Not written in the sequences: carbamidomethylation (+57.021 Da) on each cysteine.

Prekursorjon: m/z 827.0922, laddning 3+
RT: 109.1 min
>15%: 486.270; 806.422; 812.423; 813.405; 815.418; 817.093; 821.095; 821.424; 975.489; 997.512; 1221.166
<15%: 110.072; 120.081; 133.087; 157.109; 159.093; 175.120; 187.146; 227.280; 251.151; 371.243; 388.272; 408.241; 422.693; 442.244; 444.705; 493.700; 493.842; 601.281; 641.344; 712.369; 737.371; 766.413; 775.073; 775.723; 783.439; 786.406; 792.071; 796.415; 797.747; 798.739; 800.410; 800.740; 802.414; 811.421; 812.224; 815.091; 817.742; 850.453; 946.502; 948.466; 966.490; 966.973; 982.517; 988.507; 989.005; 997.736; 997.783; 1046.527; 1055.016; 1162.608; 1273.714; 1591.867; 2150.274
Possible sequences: {"TLRDPSLPLLELQDIMTSVSGR with a calcium ion in place of two protons (+37.947 Da) (unlocalised)": "40%"}
Precursor neutral mass: 2478.255 Da
Annotation: y1-H2O+ = 157.109 | y1+ = 175.120 | a2+ = 187.146 | b3+ = 371.243 | b4+ = 486.270 | y7+ = 737.371 | b7-NH3+ = 766.413 | b7+ = 783.439 | b14-H2O++ = 806.422 | b14++ = 815.418 | prec-H2O+++ = 821.095 | prec-NH3+++ = 821.424 | y8+ = 850.453 | y18-H2O++ = 988.507 | y18-NH3++ = 989.005 | y18++ = 997.512 | y19++ = 1055.016

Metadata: In terms of species, the sample is from Homo sapiens. The protease used was trypsin. Which instrument and fragmentation? Q Exactive and HCD.